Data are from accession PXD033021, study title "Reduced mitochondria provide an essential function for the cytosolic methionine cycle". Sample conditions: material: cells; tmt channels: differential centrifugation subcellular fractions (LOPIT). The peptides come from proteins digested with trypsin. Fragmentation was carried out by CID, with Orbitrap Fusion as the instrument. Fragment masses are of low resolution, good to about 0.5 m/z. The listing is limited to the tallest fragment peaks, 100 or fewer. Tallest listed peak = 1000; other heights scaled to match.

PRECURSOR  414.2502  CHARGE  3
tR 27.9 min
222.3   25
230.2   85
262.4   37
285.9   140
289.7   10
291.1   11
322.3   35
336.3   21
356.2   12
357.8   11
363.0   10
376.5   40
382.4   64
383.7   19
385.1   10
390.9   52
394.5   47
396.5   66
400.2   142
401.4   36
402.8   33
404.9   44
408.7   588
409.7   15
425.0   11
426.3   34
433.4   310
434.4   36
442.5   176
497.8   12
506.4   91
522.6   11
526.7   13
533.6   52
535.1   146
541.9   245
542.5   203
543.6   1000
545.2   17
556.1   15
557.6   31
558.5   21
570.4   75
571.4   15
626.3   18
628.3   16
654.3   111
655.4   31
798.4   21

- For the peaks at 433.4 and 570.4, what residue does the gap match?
  The peaks are 137.0 apart, matching histidine (H) with residue mass 137.1.

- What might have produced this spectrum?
  [TMT6plex]-GRPMHGK[TMT6plex], probability 0.90

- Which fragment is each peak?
  222.3 b2^2
285.9 y3^2
336.3 b4^2
376.5 y1
400.2 y5^2
404.9 b5^2
408.7 parent-H2O^3
426.3 b2-NH3
433.4 y2
434.4 y2 M+1
570.4 y3
571.4 y3 M+1
798.4 y5

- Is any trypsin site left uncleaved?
  Missed cleavages: none.

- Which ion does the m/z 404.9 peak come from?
  The peak at m/z 404.9 is the ion b5^2, which here means the first 5 residues (GRPMH), charge 2+.